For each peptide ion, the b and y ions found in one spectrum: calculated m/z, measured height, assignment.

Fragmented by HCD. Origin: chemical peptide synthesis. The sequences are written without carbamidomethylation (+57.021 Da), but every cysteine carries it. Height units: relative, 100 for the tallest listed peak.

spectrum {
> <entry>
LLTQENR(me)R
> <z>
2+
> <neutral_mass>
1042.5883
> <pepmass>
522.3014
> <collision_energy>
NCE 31
mass/charge;INTENSITY;Ion
175.119;69;y1+
227.175;100;b2+
294.664;5;y4++
328.223;16;b3+
345.236;4;y2+
358.694;16;y5++
409.217;94;y6++
459.279;36;y3+
465.759;71;y7++
585.324;15;b5+
588.321;5;y4+
699.367;45;b6+
716.380;10;y5+
817.427;31;y6+
869.484;36;b7+
}

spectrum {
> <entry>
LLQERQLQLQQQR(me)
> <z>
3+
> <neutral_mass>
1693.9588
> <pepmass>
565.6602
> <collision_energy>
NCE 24
mass/charge;INTENSITY;Ion
227.175;16;b2+
317.193;1;y2+
343.701;3;y5++
355.234;3;b3+
384.722;3;b6++
441.264;4;b7++
445.252;9;y3+
484.277;4;b4+
505.293;11;b8++
528.301;3;y8++
561.835;3;b9++
573.310;12;y4+
606.352;4;y9++
625.864;1;b10++
670.873;22;y10++
686.394;15;y5+
734.903;100;y11++
768.436;3;b6+
791.445;17;y12++
814.453;6;y6+
881.520;4;b7+
1009.579;4;b8+
}

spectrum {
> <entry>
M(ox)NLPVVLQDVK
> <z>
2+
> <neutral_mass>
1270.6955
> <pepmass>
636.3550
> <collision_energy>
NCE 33
mass/charge;INTENSITY;Ion
147.113;6;y1+
246.181;8;y2+
262.086;90;b2+
361.208;5;y3+
375.170;59;b3+
449.274;6;y8++
489.267;9;y4+
505.816;1;y9++
571.291;1;b5+
602.351;16;y5+
670.359;1;b6+
701.419;13;y6+
800.488;6;y7+
897.540;100;y8+
1010.624;8;y9+
1124.667;2;y10+
}

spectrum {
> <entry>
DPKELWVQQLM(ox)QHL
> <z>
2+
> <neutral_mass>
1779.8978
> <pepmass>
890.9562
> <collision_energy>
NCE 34
mass/charge;INTENSITY;Ion
132.102;17;y1+
213.087;37;b2+
269.161;100;y2+
341.182;39;b3+
397.219;15;y3+
470.225;59;b4+
544.255;35;y4+
583.309;34;b5+
657.339;18;y5+
769.388;24;b6+
785.397;27;y6+
833.443;45;y13++
913.456;28;y7+
1012.524;25;y8+
1198.604;24;y9+
}

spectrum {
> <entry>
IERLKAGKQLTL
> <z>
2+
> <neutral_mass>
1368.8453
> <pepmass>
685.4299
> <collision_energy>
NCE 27
mass/charge;INTENSITY;Ion
512.817;22;b9++
569.359;100;b10++
619.883;100;b11++
628.888;22;y11++
896.568;11;b8+
}

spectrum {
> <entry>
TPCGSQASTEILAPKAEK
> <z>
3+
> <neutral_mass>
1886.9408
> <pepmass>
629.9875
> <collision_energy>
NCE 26
mass/charge;INTENSITY;Ion
147.113;12;y1+
199.108;16;b2+
276.155;2;y2+
286.674;6;y5++
322.192;13;y6++
347.193;3;y3+
359.138;3;b3+
378.734;16;y7++
416.160;2;b4+
435.276;18;y8++
499.798;12;y9++
503.192;2;b5+
550.322;8;y10++
572.340;86;y5+
593.838;7;y11++
629.356;6;y12++
643.377;88;y6+
693.385;5;y13++
702.288;16;b7+
736.901;7;y14++
756.461;100;y7+
765.412;30;y15++
789.320;11;b8+
845.427;42;y16++
869.545;32;y8+
890.367;10;b9+
998.588;16;y9+
1019.410;59;b10+
1099.636;5;y10+
1132.494;22;b11+
1186.668;3;y11+
}

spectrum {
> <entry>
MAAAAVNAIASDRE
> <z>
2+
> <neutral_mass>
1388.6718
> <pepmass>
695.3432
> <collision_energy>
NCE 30
mass/charge;INTENSITY;Ion
148.060;15;y1+
203.085;37;b2+
274.122;51;b3+
304.162;15;y2+
345.159;33;b4+
416.196;28;b5+
419.188;4;y3+
506.221;19;y4+
515.265;6;b6+
577.258;48;y5+
690.342;32;y6+
700.345;7;b8+
761.379;33;y7+
875.422;100;y8+
974.490;73;y9+
1045.527;53;y10+
1116.564;31;y11+
1187.601;20;y12+
1258.639;4;y13+
}

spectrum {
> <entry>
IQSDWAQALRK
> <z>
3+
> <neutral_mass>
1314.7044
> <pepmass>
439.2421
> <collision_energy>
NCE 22
mass/charge;INTENSITY;Ion
242.150;14;b2+
343.719;2;y6++
416.298;2;y3+
436.759;8;y7++
487.335;6;y4+
494.272;3;y8++
537.788;100;y9++
601.817;48;y10++
615.394;6;y5+
630.288;1;b5+
686.431;3;y6+
872.510;1;y7+
}